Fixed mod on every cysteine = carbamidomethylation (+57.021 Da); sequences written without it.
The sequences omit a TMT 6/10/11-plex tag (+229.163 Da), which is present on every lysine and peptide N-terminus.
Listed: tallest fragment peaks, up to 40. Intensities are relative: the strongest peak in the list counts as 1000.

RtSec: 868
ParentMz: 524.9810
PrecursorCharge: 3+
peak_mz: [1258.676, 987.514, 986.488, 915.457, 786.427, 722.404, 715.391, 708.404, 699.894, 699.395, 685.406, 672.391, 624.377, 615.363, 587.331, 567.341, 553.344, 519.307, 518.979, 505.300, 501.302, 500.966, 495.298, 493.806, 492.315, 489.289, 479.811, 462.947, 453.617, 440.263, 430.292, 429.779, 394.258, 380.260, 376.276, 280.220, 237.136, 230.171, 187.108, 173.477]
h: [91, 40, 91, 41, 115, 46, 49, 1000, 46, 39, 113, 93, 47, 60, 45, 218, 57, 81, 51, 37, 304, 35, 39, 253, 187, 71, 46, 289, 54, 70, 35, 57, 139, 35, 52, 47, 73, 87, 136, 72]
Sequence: KAEAQFPRPA 99%
Mods: only the fixed ones
Precursor error: +1.4 ppm
Explained intensity: 32%
Protein: 60S ribosomal protein L13 (CHLRE_14g630100v5, A8IUV7)
Order taken from the database: K1-E3, P7-R8, P9-A10
Peak assignments: 187.108 -> y2, 230.171 -> cleaved tag, 394.258 -> b3++, 429.779 -> b4++, 440.263 -> y4, 493.806 -> b5++, 518.979 -> prec-H2O+++, 519.307 -> prec-NH3+++, 567.341 -> b6++, 587.331 -> y5, 685.406 -> b8-NH3++, 715.391 -> y6, 786.427 -> y7

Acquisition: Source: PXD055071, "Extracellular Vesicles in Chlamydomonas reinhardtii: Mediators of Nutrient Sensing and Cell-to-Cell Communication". The sample was sourced from Chlamydomonas reinhardtii. Conditions of this sample: material: extracellular vesicles from culture medium. Enzymatic digestion was performed using trypsin. Instrument used: Orbitrap Fusion. Fragmentation used: HCD.